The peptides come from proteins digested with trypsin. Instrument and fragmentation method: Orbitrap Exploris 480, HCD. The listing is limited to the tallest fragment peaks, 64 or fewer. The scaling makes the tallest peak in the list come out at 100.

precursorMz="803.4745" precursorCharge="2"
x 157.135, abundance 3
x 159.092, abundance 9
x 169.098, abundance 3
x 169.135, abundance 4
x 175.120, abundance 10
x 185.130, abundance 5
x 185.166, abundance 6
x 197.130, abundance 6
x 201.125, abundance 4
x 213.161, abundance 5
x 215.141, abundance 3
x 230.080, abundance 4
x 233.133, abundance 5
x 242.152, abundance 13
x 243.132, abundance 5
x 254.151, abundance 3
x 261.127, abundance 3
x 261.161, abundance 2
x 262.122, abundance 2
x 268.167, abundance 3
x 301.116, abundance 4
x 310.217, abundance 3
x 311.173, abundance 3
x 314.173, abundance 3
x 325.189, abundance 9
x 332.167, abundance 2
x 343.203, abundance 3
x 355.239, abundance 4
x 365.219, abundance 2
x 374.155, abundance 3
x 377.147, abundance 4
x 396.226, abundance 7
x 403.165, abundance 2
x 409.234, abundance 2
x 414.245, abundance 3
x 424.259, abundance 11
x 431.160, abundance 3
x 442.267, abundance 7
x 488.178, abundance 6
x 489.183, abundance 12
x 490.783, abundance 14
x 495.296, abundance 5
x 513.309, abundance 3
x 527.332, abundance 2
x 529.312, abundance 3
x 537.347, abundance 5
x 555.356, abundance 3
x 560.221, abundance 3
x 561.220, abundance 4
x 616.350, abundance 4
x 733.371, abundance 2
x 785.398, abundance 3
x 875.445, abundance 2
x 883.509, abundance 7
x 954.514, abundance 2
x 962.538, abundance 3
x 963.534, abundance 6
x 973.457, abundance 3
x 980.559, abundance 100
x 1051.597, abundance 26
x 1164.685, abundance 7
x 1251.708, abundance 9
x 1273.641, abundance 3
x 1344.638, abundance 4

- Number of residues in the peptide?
  17 amino acid residues.

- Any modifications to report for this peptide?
  Modifications to report: none.

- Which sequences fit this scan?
  1) AAVLSLAPPAVSPSLGR, probability 0.99

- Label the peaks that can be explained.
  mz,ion
157.135,internal LA-CO
169.098,internal AP
175.120,y1
185.130,internal LA
185.166,internal VL-CO
201.125,internal LS
213.161,internal VL
242.152,b3
268.167,internal PAV
355.239,b4
365.219,internal PPAV
414.245,y4-H2O
424.259,b5-H2O
442.267,b5
490.783,y10++
529.312,y5
537.347,b6-H2O
555.356,b6
616.350,y6
883.509,y9
962.538,y10-H2O
963.534,y10-NH3
980.559,y10
1051.597,y11
1164.685,y12
1251.708,y13

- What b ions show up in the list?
  b3, b4, b5 and b6.